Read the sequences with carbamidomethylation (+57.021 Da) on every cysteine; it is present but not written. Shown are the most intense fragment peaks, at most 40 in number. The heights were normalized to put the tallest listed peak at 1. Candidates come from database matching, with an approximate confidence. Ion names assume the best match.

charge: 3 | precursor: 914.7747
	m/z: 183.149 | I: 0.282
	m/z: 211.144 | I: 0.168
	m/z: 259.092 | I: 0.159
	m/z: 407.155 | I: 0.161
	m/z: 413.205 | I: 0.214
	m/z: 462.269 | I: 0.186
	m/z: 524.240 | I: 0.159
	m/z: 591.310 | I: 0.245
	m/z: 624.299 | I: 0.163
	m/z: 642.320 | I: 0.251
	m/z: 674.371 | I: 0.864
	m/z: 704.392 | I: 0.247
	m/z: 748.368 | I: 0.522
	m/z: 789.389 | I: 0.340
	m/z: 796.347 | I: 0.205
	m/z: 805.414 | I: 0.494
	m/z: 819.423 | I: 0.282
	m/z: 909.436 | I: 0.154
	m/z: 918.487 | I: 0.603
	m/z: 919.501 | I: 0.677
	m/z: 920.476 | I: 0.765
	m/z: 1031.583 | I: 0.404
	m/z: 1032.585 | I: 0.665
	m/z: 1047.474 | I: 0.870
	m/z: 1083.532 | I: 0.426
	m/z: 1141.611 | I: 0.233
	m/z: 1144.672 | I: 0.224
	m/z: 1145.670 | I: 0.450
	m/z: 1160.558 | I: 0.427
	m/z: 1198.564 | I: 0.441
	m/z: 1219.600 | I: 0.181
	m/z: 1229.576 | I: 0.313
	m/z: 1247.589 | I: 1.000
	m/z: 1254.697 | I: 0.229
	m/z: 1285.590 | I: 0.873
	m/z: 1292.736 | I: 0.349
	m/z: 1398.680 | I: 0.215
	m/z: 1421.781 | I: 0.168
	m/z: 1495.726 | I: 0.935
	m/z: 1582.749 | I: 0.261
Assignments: b_10 (1247.59), y_13 (1495.73), y_11 (1285.59), b_8 (1047.47), y_8 (920.48), y_13^2+ (748.37), y_10 (1198.56), b_9 (1160.56), y_9 (1083.53), b_6 (789.39), b_10-H2O (1229.58), internal-PL-CO (183.15), y_7 (819.42), y_14 (1582.75), b_5 (642.32), y_6 (704.39), y_5 (591.31), y_12 (1398.68), internal-PLSD (413.21), y_4 (462.27), a_10 (1219.60), internal-PL (211.14), b_10^2+ (624.30), b_8^2+ (524.24), internal-EE (259.09)
Candidates, best first:
  NREELFEELSPLSDYTDIELSSR (prob. 0.99)
Mods: none | Monoisotopic mass: 2741.3032 Da | Intensity explained: 63% | Bond coverage: 14 of 22 | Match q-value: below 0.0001 | Organism: Aquifex aeolicus | Stretches of unproven order: N1-L5, L20-R23

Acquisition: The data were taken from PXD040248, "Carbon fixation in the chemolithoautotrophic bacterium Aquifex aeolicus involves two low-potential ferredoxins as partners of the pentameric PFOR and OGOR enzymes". The sample material stems from Aquifex aeolicus. Sample conditions: strain: VF5; material: cells; medium: SME mineral medium with thiosulfate under H2/CO2; time: late exponential phase; extract: total protein extract (5% SDS), S-Trap digestion. The protease here was trypsin. Instrument used: Q Exactive. Fragmentation used: HCD.